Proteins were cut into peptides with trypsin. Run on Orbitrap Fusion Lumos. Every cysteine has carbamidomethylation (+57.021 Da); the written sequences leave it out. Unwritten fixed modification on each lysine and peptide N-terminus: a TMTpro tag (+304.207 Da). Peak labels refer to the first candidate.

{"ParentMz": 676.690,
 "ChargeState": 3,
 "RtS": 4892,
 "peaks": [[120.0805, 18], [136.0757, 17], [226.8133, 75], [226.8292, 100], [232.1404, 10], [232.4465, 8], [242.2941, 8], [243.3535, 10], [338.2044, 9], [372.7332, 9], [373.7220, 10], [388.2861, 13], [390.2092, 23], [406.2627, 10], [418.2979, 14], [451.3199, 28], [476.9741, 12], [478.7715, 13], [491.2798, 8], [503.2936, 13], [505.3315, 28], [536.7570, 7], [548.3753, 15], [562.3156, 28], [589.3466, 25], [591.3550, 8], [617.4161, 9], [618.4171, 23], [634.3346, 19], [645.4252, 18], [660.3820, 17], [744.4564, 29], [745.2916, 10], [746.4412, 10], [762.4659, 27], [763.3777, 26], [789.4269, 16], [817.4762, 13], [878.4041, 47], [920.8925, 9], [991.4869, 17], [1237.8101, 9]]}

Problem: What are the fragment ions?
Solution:
y2 +GR 232.14
y5 +PFI 589.35
y6 +A 660.38
y7 +E 789.43
b2 +GE 491.28
b3 +A 562.32
b5 +IA 746.44
b6 +A 817.48
immonium F 120.08

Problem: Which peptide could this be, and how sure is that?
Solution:
  GEAIAAFM[Oxidation]QEAPFIGR: 99%
Probably co-isolated: TVLGSM[Oxidation]ELDEMLSQR, 3+, precursor 677.01. Ions: y3 390.21, y4 503.29, b2 505.33, b3 618.42, y5 634.33, b5 762.47, y6 763.38, y7 878.40, y8 991.49